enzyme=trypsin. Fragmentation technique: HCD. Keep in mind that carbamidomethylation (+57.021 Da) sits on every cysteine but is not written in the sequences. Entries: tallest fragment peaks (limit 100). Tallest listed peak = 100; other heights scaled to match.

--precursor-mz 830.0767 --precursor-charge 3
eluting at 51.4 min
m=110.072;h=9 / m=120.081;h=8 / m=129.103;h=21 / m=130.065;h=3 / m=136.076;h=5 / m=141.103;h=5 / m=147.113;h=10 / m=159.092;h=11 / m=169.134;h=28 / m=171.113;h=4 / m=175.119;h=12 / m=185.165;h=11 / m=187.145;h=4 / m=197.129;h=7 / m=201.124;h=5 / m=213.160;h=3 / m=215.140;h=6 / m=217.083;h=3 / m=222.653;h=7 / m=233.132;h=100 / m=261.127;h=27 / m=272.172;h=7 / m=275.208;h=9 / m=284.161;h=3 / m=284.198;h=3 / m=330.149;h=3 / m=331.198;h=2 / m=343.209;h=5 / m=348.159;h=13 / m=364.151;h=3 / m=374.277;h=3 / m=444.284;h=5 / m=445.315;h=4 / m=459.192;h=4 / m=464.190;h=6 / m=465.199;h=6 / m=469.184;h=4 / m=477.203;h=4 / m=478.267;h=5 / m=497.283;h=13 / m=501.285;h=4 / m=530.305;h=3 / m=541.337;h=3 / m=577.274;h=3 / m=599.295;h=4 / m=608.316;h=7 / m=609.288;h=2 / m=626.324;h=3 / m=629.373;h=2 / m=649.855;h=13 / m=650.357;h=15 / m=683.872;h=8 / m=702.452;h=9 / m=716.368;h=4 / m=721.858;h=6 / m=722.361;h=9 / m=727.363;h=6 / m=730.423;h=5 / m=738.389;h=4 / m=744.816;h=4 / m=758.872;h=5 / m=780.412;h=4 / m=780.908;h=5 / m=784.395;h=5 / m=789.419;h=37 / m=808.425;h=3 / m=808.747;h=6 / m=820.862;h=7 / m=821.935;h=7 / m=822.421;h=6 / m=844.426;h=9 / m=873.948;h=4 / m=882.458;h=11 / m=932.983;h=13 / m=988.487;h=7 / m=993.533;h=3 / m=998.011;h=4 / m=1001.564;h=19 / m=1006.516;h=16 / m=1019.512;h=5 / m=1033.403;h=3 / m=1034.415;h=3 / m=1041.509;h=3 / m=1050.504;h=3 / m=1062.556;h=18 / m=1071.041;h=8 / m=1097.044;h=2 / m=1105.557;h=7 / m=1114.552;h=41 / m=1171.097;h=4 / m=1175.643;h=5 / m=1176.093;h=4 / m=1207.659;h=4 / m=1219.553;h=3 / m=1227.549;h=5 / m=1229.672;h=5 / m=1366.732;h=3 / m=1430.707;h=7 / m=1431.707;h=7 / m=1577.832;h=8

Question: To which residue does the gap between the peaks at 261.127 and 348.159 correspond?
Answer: The difference is 87.032, which corresponds to serine (S), residue mass 87.032.

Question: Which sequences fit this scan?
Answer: M(ox)ISEFTWPNHDLPSDKEAVKK - high

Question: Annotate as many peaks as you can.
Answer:
ion	m/z
immonium H	110.072
immonium F	120.081
y1-18	129.103
y1	147.113
immonium W	159.092
internal AV	171.113
b2-64	197.129
internal IS	201.124
internal SE	217.083
a2	233.132
b2	261.127
y2	275.208
b3-64	284.161
b3-18	330.149
b3	348.159
internal SEF	364.151
y3	374.277
y4	445.315
b4-18	459.192
internal PNHD	464.190
internal SEFT	465.199
b4	477.203
y9^2+	501.285
internal PNHDL	577.274
y12^2+	683.872
y6	702.452
y14-18^2+	780.412
y14-17^2+	780.908
y14^2+	789.419
precursor-64^3+	808.747
y15-17^2+	873.948
y15^2+	882.458
y16^2+	932.983
y17-17^2+	998.011
y9	1001.564
y17^2+	1006.516
y18^2+	1071.041
y19-18^2+	1105.557
y19^2+	1114.552
y20^2+	1171.097
y11	1229.672
y12	1366.732
y14	1577.832

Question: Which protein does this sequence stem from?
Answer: Unconventional myosin-Id (MYO1D, O94832), residues 641 to 661.

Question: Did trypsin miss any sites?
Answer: 2 in total, after K16 and K20.

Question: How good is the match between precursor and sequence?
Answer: The calculated value is m/z 830.0774, and the resulting error is -0.9 ppm.

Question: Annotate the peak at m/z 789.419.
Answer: At m/z 789.419: y14^2+, corresponding to the last 14 residues (PNHDLPSDKEAVKK), charge 2+.